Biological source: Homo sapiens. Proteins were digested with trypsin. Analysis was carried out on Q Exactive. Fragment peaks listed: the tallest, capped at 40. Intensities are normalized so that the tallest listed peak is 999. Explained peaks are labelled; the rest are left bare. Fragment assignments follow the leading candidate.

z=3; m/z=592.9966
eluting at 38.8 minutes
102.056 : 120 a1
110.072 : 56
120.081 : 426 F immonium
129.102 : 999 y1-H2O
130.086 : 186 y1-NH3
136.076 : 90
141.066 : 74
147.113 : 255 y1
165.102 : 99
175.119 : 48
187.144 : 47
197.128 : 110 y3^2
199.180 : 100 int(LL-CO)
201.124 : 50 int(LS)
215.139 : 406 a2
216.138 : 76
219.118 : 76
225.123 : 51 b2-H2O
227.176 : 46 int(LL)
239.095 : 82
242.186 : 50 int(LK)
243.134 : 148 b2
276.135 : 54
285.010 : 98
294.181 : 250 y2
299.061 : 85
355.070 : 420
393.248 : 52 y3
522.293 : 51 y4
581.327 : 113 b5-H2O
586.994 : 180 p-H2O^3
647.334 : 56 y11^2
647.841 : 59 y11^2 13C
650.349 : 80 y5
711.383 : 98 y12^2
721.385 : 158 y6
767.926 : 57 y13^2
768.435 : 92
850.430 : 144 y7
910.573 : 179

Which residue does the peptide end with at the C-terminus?
Lysine, symbol K.

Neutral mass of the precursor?
Computed: 1775.968 Da. Method: (m/z − 1.00728) × 3.

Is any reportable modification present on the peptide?
None.

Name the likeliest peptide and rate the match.
ELLKDLSKEAQEVFK
Assignment confidence: 0.99
Next best: none close

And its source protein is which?
Apolipoprotein B-100 (APOB, P04114), residues 4271 to 4285.

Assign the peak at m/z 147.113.
The peak at m/z 147.113 comes from y1, that is, the last residue (K), charge 1+.